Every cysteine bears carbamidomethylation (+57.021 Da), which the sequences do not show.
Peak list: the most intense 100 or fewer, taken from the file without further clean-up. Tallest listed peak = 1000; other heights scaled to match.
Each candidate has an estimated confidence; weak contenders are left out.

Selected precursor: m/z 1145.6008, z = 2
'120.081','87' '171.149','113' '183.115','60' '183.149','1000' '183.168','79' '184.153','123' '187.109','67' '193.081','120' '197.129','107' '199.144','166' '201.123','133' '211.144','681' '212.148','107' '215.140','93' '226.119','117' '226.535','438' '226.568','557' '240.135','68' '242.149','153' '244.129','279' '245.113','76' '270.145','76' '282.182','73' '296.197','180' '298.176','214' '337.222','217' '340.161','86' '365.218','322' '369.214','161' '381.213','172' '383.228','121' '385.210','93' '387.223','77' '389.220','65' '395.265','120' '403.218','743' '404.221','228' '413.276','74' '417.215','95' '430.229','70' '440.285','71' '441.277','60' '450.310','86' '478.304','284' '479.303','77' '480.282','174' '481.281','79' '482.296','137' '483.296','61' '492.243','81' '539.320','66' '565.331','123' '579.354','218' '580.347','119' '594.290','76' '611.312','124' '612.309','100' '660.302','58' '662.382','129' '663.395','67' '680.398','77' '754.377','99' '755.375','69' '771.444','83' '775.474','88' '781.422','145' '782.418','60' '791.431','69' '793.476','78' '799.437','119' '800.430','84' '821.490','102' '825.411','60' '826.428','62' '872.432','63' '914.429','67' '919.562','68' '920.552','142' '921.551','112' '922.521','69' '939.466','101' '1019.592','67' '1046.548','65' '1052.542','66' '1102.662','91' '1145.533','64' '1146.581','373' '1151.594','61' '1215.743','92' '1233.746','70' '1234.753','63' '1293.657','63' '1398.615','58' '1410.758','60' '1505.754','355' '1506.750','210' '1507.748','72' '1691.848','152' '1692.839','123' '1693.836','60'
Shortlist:
  SVVTLVGEPEQVLNALFDMTK, highly likely
Monoisotopic mass: 2289.1926 Da; Precursor error: -2.4 ppm; Matched intensity: 14%; Backbone bonds with an ion: 9 of 20; Taxon: Fervidobacterium changbaicum; Precursor neutral mass: 2289.187 Da; Order taken from the database: S1-V2, V3-T4, L5-V6, G7-E8, P9-Q11, L16-K21
Matched peaks:
m/z 754.377: y6
m/z 825.411: y7
m/z 939.466: y8
m/z 1052.542: y9
m/z 1151.594: y10
m/z 1505.754: y13
m/z 1691.848: y15
m/z 187.109: b2
m/z 387.223: b4
m/z 369.214: b4-H2O
m/z 482.296: b5-H2O
m/z 120.081: imm(F)
m/z 483.296: b5-H2O M+1
m/z 755.375: y6 M+1
m/z 1506.750: y13 M+1
m/z 1507.748: y13 M+2
m/z 1692.839: y15 M+1
m/z 1693.836: y15 M+2

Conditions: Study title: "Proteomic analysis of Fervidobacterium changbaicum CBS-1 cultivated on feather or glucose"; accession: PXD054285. The biological source of the sample is Fervidobacterium changbaicum. Sample details: strain: CBS-1; genome: CP026721. Digested with trypsin. Tandem mass spectra were obtained on Orbitrap Exploris 480.